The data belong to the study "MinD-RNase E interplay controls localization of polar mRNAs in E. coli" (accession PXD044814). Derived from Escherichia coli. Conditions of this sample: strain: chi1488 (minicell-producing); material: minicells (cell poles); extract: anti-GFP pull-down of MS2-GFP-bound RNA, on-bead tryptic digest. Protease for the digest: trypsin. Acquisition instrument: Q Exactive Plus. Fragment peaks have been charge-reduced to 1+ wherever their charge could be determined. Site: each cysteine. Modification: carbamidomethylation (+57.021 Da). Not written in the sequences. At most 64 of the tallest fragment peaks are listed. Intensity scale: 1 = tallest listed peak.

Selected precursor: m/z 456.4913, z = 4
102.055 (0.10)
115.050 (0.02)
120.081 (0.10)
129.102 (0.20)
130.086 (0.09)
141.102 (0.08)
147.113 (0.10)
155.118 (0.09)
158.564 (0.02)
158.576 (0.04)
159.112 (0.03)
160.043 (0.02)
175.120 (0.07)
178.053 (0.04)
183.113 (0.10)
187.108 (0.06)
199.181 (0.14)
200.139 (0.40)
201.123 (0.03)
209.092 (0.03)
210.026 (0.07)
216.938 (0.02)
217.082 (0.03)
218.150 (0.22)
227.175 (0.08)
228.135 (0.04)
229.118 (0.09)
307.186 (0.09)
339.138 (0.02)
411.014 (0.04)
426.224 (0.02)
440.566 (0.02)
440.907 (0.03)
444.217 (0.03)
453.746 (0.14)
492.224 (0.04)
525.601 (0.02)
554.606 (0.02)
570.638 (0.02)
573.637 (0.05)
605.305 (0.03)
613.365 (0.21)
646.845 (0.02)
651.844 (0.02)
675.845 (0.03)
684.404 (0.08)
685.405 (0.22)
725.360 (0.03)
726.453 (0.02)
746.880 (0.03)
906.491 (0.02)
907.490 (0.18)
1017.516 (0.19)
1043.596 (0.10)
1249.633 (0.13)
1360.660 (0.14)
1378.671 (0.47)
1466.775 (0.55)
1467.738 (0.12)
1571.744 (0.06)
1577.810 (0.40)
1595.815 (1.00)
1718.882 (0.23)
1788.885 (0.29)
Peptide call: NIEFFEARRAELEAK
ID confidence: high
PTMs: none
Calculated mass: 1821.9373 Da
Matched intensity: 45%
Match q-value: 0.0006
Taxon: Escherichia coli
Observed mass: 1821.936 Da
Annotated peaks:
102.055	imm E
120.081	imm F
129.102	y1-H2O
130.086	y1-NH3
147.113	y1
200.139	a2
201.123	y2-NH3
218.150	y2
228.135	b2
651.844	y11-NH3^2
1043.596	y9
1466.775	y12
1577.810	y13-H2O
1595.815	y13